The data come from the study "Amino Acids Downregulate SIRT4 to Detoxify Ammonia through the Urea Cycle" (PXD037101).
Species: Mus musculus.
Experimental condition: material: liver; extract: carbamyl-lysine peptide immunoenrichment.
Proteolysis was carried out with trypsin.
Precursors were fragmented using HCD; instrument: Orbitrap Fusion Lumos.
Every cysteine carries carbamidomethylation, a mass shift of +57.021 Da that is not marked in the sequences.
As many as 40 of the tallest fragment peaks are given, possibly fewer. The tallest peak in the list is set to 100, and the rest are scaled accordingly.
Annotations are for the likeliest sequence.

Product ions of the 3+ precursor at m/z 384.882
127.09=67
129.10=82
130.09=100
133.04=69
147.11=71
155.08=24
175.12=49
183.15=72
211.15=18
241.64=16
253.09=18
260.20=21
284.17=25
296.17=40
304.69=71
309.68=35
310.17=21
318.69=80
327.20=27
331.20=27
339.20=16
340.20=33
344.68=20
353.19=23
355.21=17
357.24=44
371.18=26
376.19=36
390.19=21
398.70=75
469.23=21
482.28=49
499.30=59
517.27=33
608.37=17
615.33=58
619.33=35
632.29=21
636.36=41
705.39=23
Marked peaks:
* 129.10 = y1-H2O
* 130.09 = y1-NH3
* 133.04 = immonium C(cam)
* 147.11 = y1
* 241.64 = b4-NH3²⁺
* 260.20 = y2
* 309.68 = b5-H2O²⁺
* 310.17 = b5-NH3²⁺
* 318.69 = b5²⁺
* 390.19 = b6-NH3²⁺
* 398.70 = b6²⁺
* 499.30 = b4
* 608.37 = a5
* 619.33 = b5-NH3
* 636.36 = b5
Potential peptides:
* KRVDHCPIK - almost certain
Chemical formula: C49H85N17O13S; Theoretical neutral mass: 1151.6233 Da; Matched intensity: 46%; Bonds covered: 5 of 8; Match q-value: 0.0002; Protein: Peptidyl-prolyl cis-trans isomerase FKBP2 (Fkbp2, P45878); Location: 35-43; Organism: Mus musculus; Observed mass: 1151.624 Da